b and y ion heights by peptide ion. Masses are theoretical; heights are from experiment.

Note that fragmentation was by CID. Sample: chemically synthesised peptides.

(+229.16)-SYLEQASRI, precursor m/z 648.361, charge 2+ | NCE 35
[287.669,2] (y5++)
[288.203,2] (y2)
[317.202,18] (b1)
[375.235,4] (y3)
[446.272,7] (y4)
[480.266,27] (b2)
[574.331,79] (y5)
[582.814,68] (b8++)
[593.350,57] (b3)
[703.373,20] (y6)
[722.392,100] (b4)
[816.457,19] (y7)
[850.451,42] (b5)
[921.488,36] (b6)
[979.521,24] (y8)
[1008.520,20] (b7)

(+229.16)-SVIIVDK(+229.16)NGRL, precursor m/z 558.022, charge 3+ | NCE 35
[230.137,17] (y4++)
[317.202,14] (b1)
[408.766,100] (y5++)
[416.271,7] (b2)
[459.267,3] (y4)
[515.814,7] (y7++)
[529.355,21] (b3)
[572.356,3] (y8++)
[607.400,7] (b7++)
[628.898,10] (y9++)
[642.439,17] (b4)
[664.421,10] (b8++)
[678.432,52] (y10++)
[692.932,14] (b9++)
[741.507,7] (b5)
[856.534,38] (b6)

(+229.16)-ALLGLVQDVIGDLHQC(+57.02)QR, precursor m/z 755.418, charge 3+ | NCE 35
[296.137,4] (y4++)
[301.207,7] (b1)
[303.178,5] (y2)
[364.666,27] (y5++)
[414.291,25] (b2)
[421.208,40] (y6++)
[463.208,38] (y3)
[478.722,7] (y7++)
[507.233,31] (y8++)
[527.375,36] (b3)
[563.775,16] (y9++)
[584.397,26] (b4)
[591.267,65] (y4)
[613.309,22] (y10++)
[670.822,25] (y11++)
[697.481,95] (b5)
[728.326,100] (y5)
[734.852,48] (y12++)
[784.386,6] (y13++)
[796.549,68] (b6)
[837.493,40] (b14++)
[841.410,23] (y6)
[869.439,5] (y15++)
[901.522,31] (b15++)
[924.608,15] (b7)
[925.981,16] (y16++)
[956.437,12] (y7)
[981.538,4] (b16++)
[982.523,20] (y17++)
[1013.458,65] (y8)
[1039.635,47] (b8)
[1045.567,27] (b17++)
[1126.542,27] (y9)
[1138.703,17] (b9)
[1225.611,6] (y10)
[1251.787,6] (b10)
[1340.638,5] (y11)
[1423.836,9] (b12)
[1536.920,4] (b13)

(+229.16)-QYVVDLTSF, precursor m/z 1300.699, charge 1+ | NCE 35
[521.292,19] (b2)
[620.361,33] (b3)
[719.429,30] (b4)
[834.456,100] (b5)
[947.540,63] (b6)
[1048.588,61] (b7)
[1135.620,20] (b8)

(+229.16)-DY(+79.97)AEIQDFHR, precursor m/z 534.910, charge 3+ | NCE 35
[175.119,12] (y1)
[230.127,10] (y3++)
[287.640,5] (y4++)
[312.178,11] (y2)
[345.197,3] (b1)
[351.670,14] (y5++)
[408.212,32] (y6++)
[459.246,25] (y3)
[472.733,5] (y7++)
[508.251,22] (y8++)
[574.273,66] (y4)
[588.227,10] (b2)
[629.766,1] (y9++)
[659.264,22] (b3)
[702.332,51] (y5)
[714.805,26] (b9++)
[788.307,100] (b4)
[815.416,6] (y6)
[901.391,35] (b5)
[1029.449,3] (b6)
[1144.476,4] (b7)
[1291.545,1] (b8)

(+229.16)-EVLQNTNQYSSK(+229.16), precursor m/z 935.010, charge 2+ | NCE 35
[359.213,76] (b1)
[376.276,25] (y1)
[458.281,92] (b2)
[463.308,30] (y2)
[550.340,60] (y3)
[571.365,79] (b3)
[699.424,82] (b4)
[713.403,66] (y4)
[755.907,1] (y11++)
[813.467,50] (b5)
[841.462,28] (y5)
[914.514,21] (b6)
[955.505,48] (y6)
[1028.557,28] (b7)
[1056.552,58] (y7)
[1156.616,39] (b8)
[1170.595,100] (y8)
[1298.654,60] (y9)
[1319.679,32] (b9)
[1406.711,17] (b10)
[1411.738,66] (y10)
[1493.743,16] (b11)
[1510.806,33] (y11)

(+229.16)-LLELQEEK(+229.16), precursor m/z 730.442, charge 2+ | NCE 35
[343.254,50] (b1)
[376.276,42] (y1)
[456.338,41] (b2)
[505.318,50] (y2)
[585.381,100] (b3)
[634.361,41] (y3)
[698.465,45] (b4)
[762.419,42] (y4)
[826.524,37] (b5)
[875.504,80] (y5)
[955.566,41] (b6)
[1004.546,56] (y6)
[1084.609,37] (b7)
[1117.630,70] (y7)

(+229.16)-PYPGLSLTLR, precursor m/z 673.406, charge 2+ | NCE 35
[288.203,2] (y2)
[389.251,2] (y3)
[490.286,51] (b2)
[502.335,2] (y4)
[587.339,1] (b3)
[589.367,5] (y5)
[644.361,9] (b4)
[702.451,2] (y6)
[757.445,22] (b5)
[759.472,6] (y7)
[844.477,19] (b6)
[856.525,100] (y8)
[957.561,17] (b7)
[1019.588,14] (y9)
[1058.608,21] (b8)
[1171.692,19] (b9)

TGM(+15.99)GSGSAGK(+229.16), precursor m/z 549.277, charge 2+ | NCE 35
[306.112,5] (b3)
[363.133,5] (b4)
[368.214,2] (y6++)
[376.276,14] (y1)
[433.297,100] (y2)
[450.165,11] (b5)
[470.242,31] (y8++)
[498.753,7] (y9++)
[504.334,49] (y3)
[507.187,5] (b6)
[591.366,26] (y4)
[594.219,5] (b7)
[648.388,56] (y5)
[665.256,14] (b8)
[722.277,3] (b9)
[735.420,13] (y6)
[792.441,35] (y7)

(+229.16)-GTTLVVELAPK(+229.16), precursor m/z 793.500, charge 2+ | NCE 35
[376.276,15] (y1)
[388.239,4] (b2)
[473.328,100] (y2)
[489.287,6] (b3)
[544.366,24] (y3)
[602.371,21] (b4)
[657.450,16] (y4)
[701.440,43] (b5)
[786.492,8] (y5)
[800.508,12] (b6)
[885.561,24] (y6)
[929.551,29] (b7)
[984.629,11] (y7)
[1042.635,34] (b8)
[1097.713,3] (y8)
[1113.672,56] (b9)
[1198.761,3] (y9)

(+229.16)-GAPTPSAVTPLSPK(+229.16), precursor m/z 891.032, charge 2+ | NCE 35
[287.192,10] (b1)
[358.229,30] (b2)
[376.276,20] (y1)
[455.282,6] (b3)
[473.328,96] (y2)
[556.329,36] (b4)
[560.361,35] (y3)
[613.371,6] (y10++)
[673.445,3] (y4)
[712.422,7] (y12++)
[740.414,13] (b6)
[747.940,3] (y13++)
[770.497,100] (y5)
[811.451,31] (b7)
[871.545,41] (y6)
[910.520,46] (b8)
[970.613,15] (y7)
[1011.567,66] (b9)
[1041.651,10] (y8)
[1128.683,3] (y9)
[1221.704,30] (b11)
[1225.735,42] (y10)
[1308.736,53] (b12)
[1326.783,4] (y11)
[1405.789,3] (b13)
[1423.836,43] (y12)
[1494.873,2] (y13)

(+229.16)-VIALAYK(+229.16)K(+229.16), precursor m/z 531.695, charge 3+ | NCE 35
[188.642,3] (y1++)
[329.239,28] (b1)
[367.270,5] (y2++)
[376.276,15] (y1)
[442.323,15] (b2)
[448.802,21] (y3++)
[484.321,27] (y4++)
[513.360,52] (b3)
[540.863,10] (y5++)
[576.381,36] (y6++)
[609.405,13] (b7++)
[626.444,12] (b4)
[632.923,100] (y7++)
[697.481,10] (b5)
[733.534,5] (y2)
[860.544,2] (b6)
[896.597,4] (y3)
[967.634,2] (y4)